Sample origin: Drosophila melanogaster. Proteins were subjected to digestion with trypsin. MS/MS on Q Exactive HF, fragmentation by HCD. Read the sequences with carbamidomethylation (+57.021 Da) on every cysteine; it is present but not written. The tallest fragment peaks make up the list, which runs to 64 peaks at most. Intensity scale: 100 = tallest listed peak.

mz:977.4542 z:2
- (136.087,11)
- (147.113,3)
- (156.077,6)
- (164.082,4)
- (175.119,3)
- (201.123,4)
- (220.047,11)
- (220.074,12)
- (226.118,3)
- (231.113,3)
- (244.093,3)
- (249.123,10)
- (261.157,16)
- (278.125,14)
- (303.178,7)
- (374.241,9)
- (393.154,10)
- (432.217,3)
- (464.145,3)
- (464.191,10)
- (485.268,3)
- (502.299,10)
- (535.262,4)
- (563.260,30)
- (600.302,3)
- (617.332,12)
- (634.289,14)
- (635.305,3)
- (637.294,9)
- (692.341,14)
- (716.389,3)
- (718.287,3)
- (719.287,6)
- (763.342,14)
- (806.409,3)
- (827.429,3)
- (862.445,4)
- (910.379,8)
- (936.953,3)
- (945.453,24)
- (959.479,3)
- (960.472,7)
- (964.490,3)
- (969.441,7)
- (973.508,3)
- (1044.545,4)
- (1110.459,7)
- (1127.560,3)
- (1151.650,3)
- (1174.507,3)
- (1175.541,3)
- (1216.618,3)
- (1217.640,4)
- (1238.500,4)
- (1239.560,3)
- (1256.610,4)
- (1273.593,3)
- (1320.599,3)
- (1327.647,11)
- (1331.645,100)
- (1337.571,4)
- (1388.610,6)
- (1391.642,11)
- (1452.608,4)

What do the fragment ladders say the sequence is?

Precursor m/z = 977.4542, charge = 2+, neutral mass = 1952.894 Da.

Stepping through the y ions from the C-terminus, beginning from water plus a proton (19.018):
y1 147.113: +128.095 = K
y2 261.157: +114.044 = N
y3 374.241: +113.084 = L/I
y4 502.299: +128.058 = Q
y5 617.332: +115.033 = D
y6 716.389: +99.057 = V
y8 973.508: +257.119 = a gap that may be A + W, or E + K, or E + Q (this step gives no order)
y9 1044.545: +71.037 = A
y? 1391.642: +347.097 = an unresolved gap
Subtract the last y ion from the whole peptide (MH+): 562.26 = an unresolved gap

b ions in order from the N-terminus, measured from a proton (1.007):
b1 164.082: +163.075 = a mass that would fit Y
b2 278.125: +114.043 = N
b3 393.154: +115.029 = D
b4 464.191: +71.037 = A
b5 563.260: +99.069 = V
b6 634.289: +71.029 = A
b7 763.342: +129.053 = E
b8 910.379: +147.037 = M(+15.99)
b10 1110.459: +200.080 = a gap that may be A + E (this step gives no order)
b11 1238.500: +128.041 = Q
b12 1337.571: +99.071 = V
b13 1452.608: +115.037 = D

The complement of y 973.508 lies 129.06 from b 1110.459: E

What the steps support is <163.075>NDAVAEM[+15.9949]AEQVDQLNK; they leave the rest open. Leu and Ile weigh the same, so both are written L.

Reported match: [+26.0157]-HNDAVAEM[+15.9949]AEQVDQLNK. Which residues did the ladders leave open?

[+26.0157]-H accounts for the 163.075 gap (calc. 163.075).
Whole peptide: calculated 1952.890 Da, measured 1952.894.

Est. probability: 0.90
Ion assignments: 136.087 is a1, 147.113 is y1, 164.082 is b1, 244.093 is internal DQ, 261.157 is y2, 278.125 is b2, 374.241 is y3, 393.154 is b3, 464.191 is b4, 485.268 is y4-NH3, 502.299 is y4, 535.262 is a5, 563.260 is b5, 600.302 is y5-NH3, 617.332 is y5, 634.289 is b6, 716.389 is y6, 718.287 is b13-NH3++, 763.342 is b7, 827.429 is y7-NH3, 910.379 is b8, 945.453 is prec-CH4SO++, 973.508 is y8, 1044.545 is y9, 1110.459 is b10, 1238.500 is b11, 1256.610 is y11-CH4SO, 1320.599 is y11, 1327.647 is y12-CH4SO, 1337.571 is b12, 1388.610 is b13-CH4SO, 1391.642 is y12, 1452.608 is b13